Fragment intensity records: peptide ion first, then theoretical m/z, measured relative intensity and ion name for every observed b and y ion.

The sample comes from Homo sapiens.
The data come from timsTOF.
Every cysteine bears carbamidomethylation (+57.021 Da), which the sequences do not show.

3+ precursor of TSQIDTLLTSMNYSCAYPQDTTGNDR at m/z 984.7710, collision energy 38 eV
430.2296=100 "b4"
502.2256=46 "y9²⁺"
545.2566=74 "b5"
562.2580=7 "y5"
583.7573=50 "y10²⁺"
646.3043=18 "b6"
663.3057=44 "y6"
759.3883=8 "b7"
778.3326=46 "y7"
872.4724=18 "b8"
973.5201=21 "b9"
1003.4439=83 "y9"
1166.5072=18 "y10"
1191.5925=38 "b11"

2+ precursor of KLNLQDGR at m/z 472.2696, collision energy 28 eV
232.1404=22 "y2"
242.1863=7 "b2"
347.1674=19 "y3"
356.2292=17 "b3"
475.2260=53 "y4"
588.3100=58 "y5"
597.3719=18 "b5"
702.3529=100 "y6"
712.3988=15 "b6"
769.4203=19 "b7"
815.4370=63 "y7"

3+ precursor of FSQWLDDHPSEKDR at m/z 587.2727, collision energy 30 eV
290.1459=36 "y2"
363.1663=12 "b3"
366.1878=38 "y6²⁺"
418.2408=41 "y3"
549.7441=99 "y9²⁺"
606.2862=38 "y10²⁺"
634.3155=38 "y5"
699.3259=48 "y11²⁺"
731.3682=40 "y6"
763.3552=55 "y12²⁺"
806.8712=100 "y13²⁺"
868.4272=10 "y7"
983.4541=31 "y8"
1098.4811=22 "y9"

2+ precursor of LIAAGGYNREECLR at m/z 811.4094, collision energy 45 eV
227.1754=100 "b2"
298.2125=52 "b3"
448.2337=57 "y3"
577.2762=95 "y4"
706.3188=29 "y5"
1174.5851=73 "b11"
1447.6998=23 "b13"

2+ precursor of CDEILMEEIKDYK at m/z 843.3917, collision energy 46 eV
276.0649=37 "b2"
310.1761=31 "y2"
405.1075=100 "b3"
425.2031=38 "y3"
518.1915=62 "b4"
553.2980=59 "y4"
631.2756=43 "b5"
666.3821=34 "y5"
762.3161=32 "b6"
795.4247=25 "y6"
891.3586=33 "b7"
924.4673=38 "y7"
1020.4012=34 "b8"
1055.5078=37 "y8"
1168.5918=10 "y9"
1281.6759=17 "y10"

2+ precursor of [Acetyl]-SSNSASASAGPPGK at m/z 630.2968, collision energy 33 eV
301.1870=75 "y3"
331.1248=75 "b3"
398.2398=69 "y4"
455.2613=52 "y5"
929.4687=56 "y11"
1043.5116=100 "y12"

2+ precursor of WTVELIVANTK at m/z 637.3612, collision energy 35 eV
288.1343=26 "b2"
433.2405=68 "y4"
516.2453=100 "b4"
532.3090=58 "y5"
645.3930=53 "y6"
742.4134=79 "b6"
758.4771=57 "y7"
887.5197=10 "y8"
986.5881=54 "y9"
1087.6357=29 "y10"

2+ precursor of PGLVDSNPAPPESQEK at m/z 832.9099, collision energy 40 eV
268.1656=15 "b3"
276.1554=11 "y2"
367.2340=9 "b4"
404.2140=8 "y3"
482.2609=22 "b5"
491.2460=17 "y4"
569.2930=10 "b6"
620.2886=6 "y5"
683.3359=12 "b7"
717.3414=20 "y6"
780.3887=17 "b8"
814.3941=100 "y7"
851.4258=37 "b9"
885.4312=11 "y8"
948.4785=4 "b10"
982.4840=44 "y9"
1096.5270=13 "y10"
1174.5739=10 "b12"
1183.5590=8 "y11"
1261.6060=7 "b13"
1298.5859=13 "y12"
1397.6543=6 "y13"
1518.7070=10 "b15"
1567.7599=11 "y15"

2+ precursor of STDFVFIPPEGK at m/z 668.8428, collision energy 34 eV
304.1139=27 "b3"
333.1768=12 "y3"
430.2296=21 "y4"
451.1823=14 "b4"
527.2824=100 "y5"
550.2507=14 "b5"
640.3665=21 "y6"
697.3192=21 "b6"
787.4349=19 "y7"
810.4033=9 "b7"
886.5033=13 "y8"
1033.5717=4 "y9"
1133.5514=12 "b10"
1148.5986=5 "y10"

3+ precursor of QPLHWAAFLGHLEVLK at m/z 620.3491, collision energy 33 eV
260.1969=93 "y2"
339.2027=39 "b3"
359.2653=69 "y3"
367.1927=39 "b6²⁺"
369.7291=100 "y6²⁺"
454.7818=84 "y8²⁺"
528.3160=79 "y9²⁺"
563.8346=49 "y10²⁺"
733.3781=95 "b6"
738.4509=8 "y6"
760.9222=44 "y13²⁺"
795.4723=8 "y7"
856.9672=59 "b15²⁺"
908.5564=45 "y8"
1197.6990=70 "y11"

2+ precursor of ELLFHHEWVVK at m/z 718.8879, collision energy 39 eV
246.1812=79 "y2"
356.2180=81 "b3"
531.3289=70 "y4"
640.3453=48 "b5"
660.3715=100 "y5"
777.4042=85 "b6"
797.4304=31 "y6"
906.4468=49 "b7"
934.4894=37 "y7"
1081.5577=44 "y8"
1092.5261=88 "b8"
1191.5946=56 "b9"
1194.6418=44 "y9"